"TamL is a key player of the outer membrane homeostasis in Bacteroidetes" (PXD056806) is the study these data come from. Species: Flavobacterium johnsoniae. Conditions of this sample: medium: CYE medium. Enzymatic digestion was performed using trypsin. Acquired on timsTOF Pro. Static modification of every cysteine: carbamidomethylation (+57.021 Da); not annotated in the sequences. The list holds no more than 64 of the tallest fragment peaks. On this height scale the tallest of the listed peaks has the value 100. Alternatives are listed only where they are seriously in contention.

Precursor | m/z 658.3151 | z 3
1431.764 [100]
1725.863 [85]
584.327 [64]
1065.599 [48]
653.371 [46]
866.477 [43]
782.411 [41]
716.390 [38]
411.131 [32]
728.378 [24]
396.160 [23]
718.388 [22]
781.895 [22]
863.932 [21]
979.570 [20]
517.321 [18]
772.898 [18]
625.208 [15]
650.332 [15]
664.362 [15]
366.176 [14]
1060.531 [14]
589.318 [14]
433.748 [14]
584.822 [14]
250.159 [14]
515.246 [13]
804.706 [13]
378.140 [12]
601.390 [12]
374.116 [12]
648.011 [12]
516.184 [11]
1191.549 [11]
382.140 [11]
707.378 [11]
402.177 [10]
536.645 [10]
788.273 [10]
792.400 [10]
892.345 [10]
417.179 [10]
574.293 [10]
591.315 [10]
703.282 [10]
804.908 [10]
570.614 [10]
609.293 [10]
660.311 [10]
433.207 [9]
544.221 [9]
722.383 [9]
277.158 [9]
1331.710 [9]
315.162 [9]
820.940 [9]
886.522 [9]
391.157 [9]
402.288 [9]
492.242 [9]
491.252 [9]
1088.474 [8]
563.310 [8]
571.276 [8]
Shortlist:
  SCYMTYTSLNVHDILR: 0.90
Mods: only the fixed ones; Calculated mass: 1971.9183 Da; Precursor mass error: +2.6 ppm; Protein: tRNA uridine 5-carboxymethylaminomethyl modification enzyme MnmG (mnmG, A5FL86); Location: 240-255; Observed mass: 1971.923 Da; Stretches of unproven order: S1-C2, T5-Y6, T7-S8, N10-V11, H12-R16
Ions assigned: y5 = 653.371, y7 = 866.477, y7(2+) = 433.748, y8 = 979.570, y10(2+) = 584.327, y12 = 1431.764, y12(2+) = 716.390, y13(2+) = 781.895, y14 = 1725.863, b3 = 411.131, y12-H2O(2+) = 707.378, y13-H2O(2+) = 772.898, b5-H2O = 625.208, b6-H2O = 788.273, internal HDI = 366.176, internal YMT = 396.160